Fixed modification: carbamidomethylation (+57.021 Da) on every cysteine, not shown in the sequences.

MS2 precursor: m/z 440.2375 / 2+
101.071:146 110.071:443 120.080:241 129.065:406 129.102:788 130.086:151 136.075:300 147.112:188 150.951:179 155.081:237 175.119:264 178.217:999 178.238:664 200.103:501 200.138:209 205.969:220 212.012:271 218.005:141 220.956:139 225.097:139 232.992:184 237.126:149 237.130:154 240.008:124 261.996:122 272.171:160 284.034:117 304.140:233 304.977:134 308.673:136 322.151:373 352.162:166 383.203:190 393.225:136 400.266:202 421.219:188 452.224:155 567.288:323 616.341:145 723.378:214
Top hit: AGALPSHVQ
Confidence in the match: fairly high
PTMs: none
Molecular formula: C38H62N12O12
Calculated monoisotopic mass: 878.4610 Da
Precursor mass error: -0.6 ppm
Share of listed intensity explained: 29%
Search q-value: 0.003
Observed mass: 878.460 Da
Specificity: one end was not made by the enzyme
Stretches of unproven order: A1-G2, P5-S6, H7-Q9
Annotated peaks: b3 200.103, H immonium 110.071, b2 129.065, internal PSH 322.151, y5 567.288, internal PSH-H2O 304.140, y3 383.203, internal PSHV 421.219, y4-H2O 452.224, a2 101.071

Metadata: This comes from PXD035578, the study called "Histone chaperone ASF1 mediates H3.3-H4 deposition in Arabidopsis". Sample origin: Arabidopsis thaliana. Conditions of this sample: strain: Col-0; method: IP-MS, 140 min gradient, Orbitrap. Proteins were subjected to digestion with trypsin. Peptides were fragmented with HCD.